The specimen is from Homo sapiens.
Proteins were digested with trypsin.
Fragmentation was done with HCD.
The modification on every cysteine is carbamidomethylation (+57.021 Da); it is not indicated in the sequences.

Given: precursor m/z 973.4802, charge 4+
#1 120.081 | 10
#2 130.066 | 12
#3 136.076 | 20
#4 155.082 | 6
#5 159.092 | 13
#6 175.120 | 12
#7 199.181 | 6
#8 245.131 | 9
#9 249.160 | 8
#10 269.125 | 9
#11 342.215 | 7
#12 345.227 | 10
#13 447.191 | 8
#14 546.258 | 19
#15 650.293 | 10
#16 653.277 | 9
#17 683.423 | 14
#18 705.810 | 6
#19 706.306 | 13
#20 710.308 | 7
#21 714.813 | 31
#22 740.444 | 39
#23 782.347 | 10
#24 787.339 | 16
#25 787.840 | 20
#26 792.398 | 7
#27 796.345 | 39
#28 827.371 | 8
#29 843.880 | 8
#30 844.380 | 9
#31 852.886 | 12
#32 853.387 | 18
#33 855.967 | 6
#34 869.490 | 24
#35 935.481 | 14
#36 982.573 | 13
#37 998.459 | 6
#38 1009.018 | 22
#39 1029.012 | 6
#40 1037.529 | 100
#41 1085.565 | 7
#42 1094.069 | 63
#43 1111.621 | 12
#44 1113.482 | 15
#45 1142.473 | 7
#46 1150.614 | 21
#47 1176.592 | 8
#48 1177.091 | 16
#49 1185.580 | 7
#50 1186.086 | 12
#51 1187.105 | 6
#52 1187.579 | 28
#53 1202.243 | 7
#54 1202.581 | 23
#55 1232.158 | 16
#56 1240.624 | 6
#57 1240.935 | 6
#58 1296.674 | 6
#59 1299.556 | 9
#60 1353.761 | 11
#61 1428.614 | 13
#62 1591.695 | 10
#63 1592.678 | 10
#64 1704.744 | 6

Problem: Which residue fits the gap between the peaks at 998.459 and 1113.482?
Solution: The observed gap, 115.023, agrees with the residue mass of aspartate (D), 115.027.

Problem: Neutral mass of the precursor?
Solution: 3889.892 Da, where the mass equals 4 times (m/z − 1.00728).

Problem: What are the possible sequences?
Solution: {"ATNPSNRQEDWEYIIGFCDQINKELEGPQIAVR": "99%"}

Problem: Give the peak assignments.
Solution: imm(F) at 120.08, imm(Y) at 136.08, b2-H2O+ at 155.08, imm(W) at 159.09, y1+ at 175.12, b3-H2O+ at 269.13, y6++ at 342.22, y3+ at 345.23, b11++ at 650.29, y6+ at 683.42, b12-H2O++ at 705.81, b12-NH3++ at 706.31, b12++ at 714.81, y7+ at 740.44, b13-H2O++ at 787.34, b13-NH3++ at 787.84, b13++ at 796.35, b14-H2O++ at 843.88, b14-NH3++ at 844.38, b14++ at 852.89, b14++ isotope at 853.39, y8+ at 869.49, y16++ at 935.48, y9+ at 982.57, b9+ at 998.46, y17++ at 1009.02, y18-NH3++ at 1029.01, y18++ at 1037.53, y19-NH3++ at 1085.57, y19++ at 1094.07, y10+ at 1111.62, b10+ at 1113.48, y20++ at 1150.61, y21++ at 1232.16, y22++ at 1296.67, y12+ at 1353.76, b12+ at 1428.61, b13+ at 1591.70